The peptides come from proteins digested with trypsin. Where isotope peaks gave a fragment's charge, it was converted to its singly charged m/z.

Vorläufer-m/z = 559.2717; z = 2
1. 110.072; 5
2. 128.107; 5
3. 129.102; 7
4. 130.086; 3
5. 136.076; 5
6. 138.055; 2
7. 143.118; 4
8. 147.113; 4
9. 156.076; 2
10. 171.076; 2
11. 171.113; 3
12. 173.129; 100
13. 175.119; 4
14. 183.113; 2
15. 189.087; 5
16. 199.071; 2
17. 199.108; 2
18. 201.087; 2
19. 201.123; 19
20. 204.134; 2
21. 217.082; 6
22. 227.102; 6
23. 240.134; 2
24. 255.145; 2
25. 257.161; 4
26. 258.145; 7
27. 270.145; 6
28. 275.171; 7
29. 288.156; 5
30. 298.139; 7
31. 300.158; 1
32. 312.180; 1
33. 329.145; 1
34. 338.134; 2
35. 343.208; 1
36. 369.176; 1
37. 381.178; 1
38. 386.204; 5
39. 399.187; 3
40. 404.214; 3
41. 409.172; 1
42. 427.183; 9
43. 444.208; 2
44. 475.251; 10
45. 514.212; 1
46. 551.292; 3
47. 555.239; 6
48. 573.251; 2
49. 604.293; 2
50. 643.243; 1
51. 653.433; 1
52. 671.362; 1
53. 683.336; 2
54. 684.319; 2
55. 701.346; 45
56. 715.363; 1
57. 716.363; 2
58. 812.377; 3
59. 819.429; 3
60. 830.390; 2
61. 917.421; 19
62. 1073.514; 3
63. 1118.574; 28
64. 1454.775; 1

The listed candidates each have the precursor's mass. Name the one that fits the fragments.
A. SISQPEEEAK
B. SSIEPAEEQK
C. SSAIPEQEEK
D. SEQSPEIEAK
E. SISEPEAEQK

Option E. In terms of matched b and y ions, the counts are 5 for A, 7 for B, 1 for C, 2 for D and 10 for E.

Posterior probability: 0.99
Peak identities: 147.113 y1, 275.171 y2, 404.214 y3, 475.251 y4, 604.293 y5, 701.346 y6, 830.390 y7, 917.421 y8, 201.123 b2, 288.156 b3, 129.102 y1-H2O, 130.086 y1-NH3, 257.161 y2-H2O, 258.145 y2-NH3, 386.204 y3-H2O, 683.336 y6-H2O, 684.319 y6-NH3, 812.377 y7-H2O, 183.113 b2-H2O, 270.145 b3-H2O, 399.187 b4-H2O, 173.129 a2, 189.087 internal SE-CO, 199.071 internal SE-H2O, 199.108 internal EP-CO, 201.087 internal EA, 217.082 internal SE, 227.102 internal EP, 298.139 internal PEA, 329.145 internal AEQ, 427.183 internal EPEA, 555.239 internal PEAEQ